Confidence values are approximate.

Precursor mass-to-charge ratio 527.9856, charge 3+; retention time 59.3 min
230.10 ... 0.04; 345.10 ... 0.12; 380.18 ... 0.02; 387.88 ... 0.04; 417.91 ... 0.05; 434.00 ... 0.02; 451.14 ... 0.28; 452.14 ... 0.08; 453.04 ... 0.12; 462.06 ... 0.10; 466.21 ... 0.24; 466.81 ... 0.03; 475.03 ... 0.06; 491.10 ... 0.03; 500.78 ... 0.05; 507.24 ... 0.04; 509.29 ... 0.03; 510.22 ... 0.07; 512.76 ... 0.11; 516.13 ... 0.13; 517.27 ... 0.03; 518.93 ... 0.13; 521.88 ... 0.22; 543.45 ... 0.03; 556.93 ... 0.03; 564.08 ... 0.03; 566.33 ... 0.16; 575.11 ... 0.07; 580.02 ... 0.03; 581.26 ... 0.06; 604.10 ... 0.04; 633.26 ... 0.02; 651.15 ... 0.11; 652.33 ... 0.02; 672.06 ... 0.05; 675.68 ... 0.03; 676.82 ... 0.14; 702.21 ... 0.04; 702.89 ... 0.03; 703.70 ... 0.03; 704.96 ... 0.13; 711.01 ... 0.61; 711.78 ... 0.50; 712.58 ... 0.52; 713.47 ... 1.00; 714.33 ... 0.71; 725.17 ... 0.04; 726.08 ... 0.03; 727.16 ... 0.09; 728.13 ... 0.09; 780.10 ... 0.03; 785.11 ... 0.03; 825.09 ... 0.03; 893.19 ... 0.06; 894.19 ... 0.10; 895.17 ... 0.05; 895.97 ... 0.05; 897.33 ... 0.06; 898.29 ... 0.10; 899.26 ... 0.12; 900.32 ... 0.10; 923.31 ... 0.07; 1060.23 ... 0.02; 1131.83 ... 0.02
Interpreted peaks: [(451.14, "y1 +K(tmtpro)"), (651.15, "y3 +EA"), (893.19, "y5 +IE"), (345.10, "b3^2+ +(tmtpro)-RVE"), (466.21, "b5^2+ +IE"), (566.33, "b7^2+ +EA"), (633.26, "y3-H2O"), (452.14, "y1 isotope"), (652.33, "y3 isotope")]
Leading candidate: (tmtpro)-RVEIEEAK(tmtpro), probability 90%
Formula: C57[13C]14H122N14[15N]4O21; Matched intensity: 15%; Cleavages seen: 3 of 7; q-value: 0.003; Order not shown by the fragments: R1-E3, I4-E5, E6-A7

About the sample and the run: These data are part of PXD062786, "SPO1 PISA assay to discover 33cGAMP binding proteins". The sample was obtained from Bacillus phage SPO1. Conditions of this sample: material: phage-infected cell lysate; extract: soluble protein after heat treatment (PISA); multiplexed conditions: buffer control, 3′3′-cGAMP 200 µM, 3′3′-cGG 200 µM; heat gradient 48–58 °C. Proteins were digested with trypsin. Instrument used: Orbitrap Eclipse. Fragmentation used: CID. Fragment masses are of low resolution, good to about 0.5 m/z.